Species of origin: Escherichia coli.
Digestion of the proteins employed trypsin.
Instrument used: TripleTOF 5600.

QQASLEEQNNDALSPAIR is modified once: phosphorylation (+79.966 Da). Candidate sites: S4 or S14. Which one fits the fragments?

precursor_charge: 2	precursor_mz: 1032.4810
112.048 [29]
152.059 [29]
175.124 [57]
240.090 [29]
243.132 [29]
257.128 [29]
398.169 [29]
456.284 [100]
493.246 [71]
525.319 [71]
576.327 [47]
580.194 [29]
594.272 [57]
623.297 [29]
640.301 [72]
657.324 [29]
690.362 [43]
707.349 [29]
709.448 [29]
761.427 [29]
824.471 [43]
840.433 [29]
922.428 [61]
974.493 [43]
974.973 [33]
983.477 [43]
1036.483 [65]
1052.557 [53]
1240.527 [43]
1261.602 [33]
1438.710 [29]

Compatible with y5 at 623.297, y8 at 922.428 and y9 at 1036.483: S14. Not compatible: S4. The modified site is S14, giving QQASLEEQNNDALS(ph)PAIR.

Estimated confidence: 0.99
Fragment annotation: 257.128 -> b2, 398.169 -> b4-17, 456.284 -> y4, 525.319 -> y5-98, 623.297 -> y5, 640.301 -> b6-17, 657.324 -> b6, 709.448 -> y7-98, 824.471 -> y8-98, 922.428 -> y8, 983.477 -> p-98^2+, 1036.483 -> y9, 1052.557 -> y10-98, 1240.527 -> b11-17, 1438.710 -> y13-98